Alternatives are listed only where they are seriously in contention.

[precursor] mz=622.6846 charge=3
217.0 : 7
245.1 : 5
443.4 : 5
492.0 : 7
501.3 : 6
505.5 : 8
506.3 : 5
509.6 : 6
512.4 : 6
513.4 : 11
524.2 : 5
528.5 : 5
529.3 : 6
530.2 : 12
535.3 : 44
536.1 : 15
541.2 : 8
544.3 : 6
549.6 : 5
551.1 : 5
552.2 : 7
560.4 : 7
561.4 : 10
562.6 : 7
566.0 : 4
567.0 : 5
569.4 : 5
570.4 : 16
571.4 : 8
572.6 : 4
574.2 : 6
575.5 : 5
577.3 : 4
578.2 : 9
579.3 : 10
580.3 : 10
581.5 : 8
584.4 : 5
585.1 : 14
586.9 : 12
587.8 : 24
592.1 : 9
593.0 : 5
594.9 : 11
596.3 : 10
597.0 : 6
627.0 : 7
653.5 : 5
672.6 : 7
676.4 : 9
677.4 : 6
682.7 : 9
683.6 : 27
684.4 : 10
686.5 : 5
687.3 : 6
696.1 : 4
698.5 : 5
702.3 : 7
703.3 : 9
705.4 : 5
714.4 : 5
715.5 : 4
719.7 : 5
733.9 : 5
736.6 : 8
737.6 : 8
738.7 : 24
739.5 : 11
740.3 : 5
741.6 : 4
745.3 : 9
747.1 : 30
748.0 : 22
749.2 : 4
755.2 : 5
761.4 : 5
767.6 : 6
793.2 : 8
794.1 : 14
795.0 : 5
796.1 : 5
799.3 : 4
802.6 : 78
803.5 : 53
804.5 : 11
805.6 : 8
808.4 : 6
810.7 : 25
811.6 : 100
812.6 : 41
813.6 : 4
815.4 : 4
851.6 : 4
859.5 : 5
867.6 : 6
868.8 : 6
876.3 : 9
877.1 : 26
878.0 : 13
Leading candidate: LMQQLLESDK[+4.0251]YAER[+6.0201]K[+4.0251] (prob. 0.99)
Modified residues: a SILAC label on K10, a heavy SILAC label on R14 and a SILAC label on K15
Chemical formula: C74[13C]6H126[2H]8N22O26S
Theoretical neutral mass: 1865.0264 Da
Intensity explained: 28%
From protein: Stalled ribosome sensor GCN1 (GCN1, Q92616)
Measured neutral mass: 1865.032 Da
Ions assigned:
- 245.1: b2+
- 501.3: b4+
- 513.4: y4+
- 530.2: b9++
- 570.4: y9++
- 585.1: y14+++
- 586.9: b10-H2O++
- 676.4: y5+
- 683.6: y11++
- 802.6: y13-H2O++
- 811.6: y13++
- 877.1: y14++

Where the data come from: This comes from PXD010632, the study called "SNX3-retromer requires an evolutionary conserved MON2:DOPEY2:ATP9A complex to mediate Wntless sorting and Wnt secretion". The sample was obtained from Homo sapiens. Proteins were proteolysed with trypsin. MS instrument: LTQ Orbitrap Velos | fragmentation: CID. Fragment masses are of low resolution, good to about 0.5 m/z.